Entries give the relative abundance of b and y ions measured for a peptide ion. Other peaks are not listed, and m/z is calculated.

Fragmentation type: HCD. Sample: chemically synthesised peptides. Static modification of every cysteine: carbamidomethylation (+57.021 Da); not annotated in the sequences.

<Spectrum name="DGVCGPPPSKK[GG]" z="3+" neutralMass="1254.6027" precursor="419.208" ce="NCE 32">
<m_z>173.056 261.156 272.124 287.171 335.698 384.224 389.251 412.735 432.155 476.283 489.176 573.336 586.229 670.388 767.441 824.462</m_z>
<relInt>1300 1300 1100 400 2300 3301 2000 200 300 1700 2600 7700 600 10000 2100 600</relInt>
<ion>"b2" "y1" "b3" "y4 2+" "y5 2+" "y6 2+" "y2" "y7 2+" "b4" "y3" "b5" "y4" "b6" "y5" "y6" "y7"</ion>
</Spectrum>

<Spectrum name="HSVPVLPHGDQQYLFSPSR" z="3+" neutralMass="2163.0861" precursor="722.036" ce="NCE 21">
<m_z>175.119 225.098 324.167 359.204 434.245 446.236 462.756 520.270 584.299 593.304 633.372 648.328 706.388 717.842 729.860 766.368 786.402 822.910 859.936 867.484 869.452 872.444 920.971 970.505 997.510 1014.021 1125.569</m_z>
<relInt>200 4299 3899 600 1500 1100 300 900 900 900 1100 1300 1100 200 1500 4099 1100 700 1000 300 700 300 10000 3501 400 3101 300</relInt>
<ion>"y1" "b2" "b3" "y3" "b8 2+" "y4" "b9 2+" "b10 2+" "b11 2+" "y5" "b6" "b12 2+" "y6" "y12 2+" "b13 2+" "y13 2+" "b14 2+" "y14 2+" "b15 2+" "b8" "y7" "y15 2+" "y16 2+" "y17 2+" "y8" "y18 2+" "y9"</ion>
</Spectrum>

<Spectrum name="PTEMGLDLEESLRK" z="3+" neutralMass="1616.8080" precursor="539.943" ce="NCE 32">
<m_z>147.113 199.108 252.169 328.150 381.211 416.298 437.753 459.191 495.267 503.330 516.212 580.320 629.296 632.373 645.840 710.361 744.323 760.885 761.415 874.499 989.526 1102.610 1159.632 1290.672</m_z>
<relInt>2500 1801 400 1500 500 500 2400 500 1000 3601 1300 2500 1200 7202 3201 2500 6001 5498 10000 2100 3301 500 2000 600</relInt>
<ion>"y1" "b2" "y4 2+" "b3" "y6 2+" "y3" "y7 2+" "b4" "y8 2+" "y4" "b5" "y10 2+" "b6" "y5" "y11 2+" "y12 2+" "b7" "y13 2+" "y6" "y7" "y8" "y9" "y10" "y11"</ion>
</Spectrum>

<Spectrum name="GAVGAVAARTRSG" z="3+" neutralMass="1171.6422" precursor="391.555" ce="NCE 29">
<m_z>129.066 228.134 359.701 409.236 444.754 473.265 522.799</m_z>
<relInt>400 400 200 300 1000 10000 3501</relInt>
<ion>"b2" "b3" "y7 2+" "y8 2+" "y9 2+" "y10 2+" "y11 2+"</ion>
</Spectrum>

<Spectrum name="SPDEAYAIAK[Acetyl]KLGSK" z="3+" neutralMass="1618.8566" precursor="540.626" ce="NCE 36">
<m_z>147.113 185.092 234.145 291.166 300.119 351.729 387.248 404.250 429.162 443.790 479.308 500.199 532.345 560.840 596.358 660.880 663.262 702.451 718.393 734.299 766.920 773.488 847.383 886.572 957.609 1120.672 1191.710</m_z>
<relInt>1200 2400 800 2100 1400 800 2100 3101 700 1400 1300 1500 3601 1801 1100 1100 1100 3799 2200 1200 300 10000 200 3601 3201 1000 400</relInt>
<ion>"y1" "b2" "y2" "y3" "b3" "y6 2+" "y7 2+" "y4" "b4" "y8 2+" "y9 2+" "b5" "y5" "y10 2+" "y11 2+" "y12 2+" "b6" "y6" "y13 2+" "b7" "y14 2+" "y7" "b8" "y8" "y9" "y10" "y11"</ion>
</Spectrum>

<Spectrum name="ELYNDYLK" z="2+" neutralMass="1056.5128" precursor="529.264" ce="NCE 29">
<m_z>147.113 243.134 260.197 408.200 423.260 464.742 538.287 652.330 815.393 928.477</m_z>
<relInt>3799 1600 2300 3301 2200 300 3999 9399 10000 500</relInt>
<ion>"y1" "b2" "y2" "y6 2+" "y3" "y7 2+" "y4" "y5" "y6" "y7"</ion>
</Spectrum>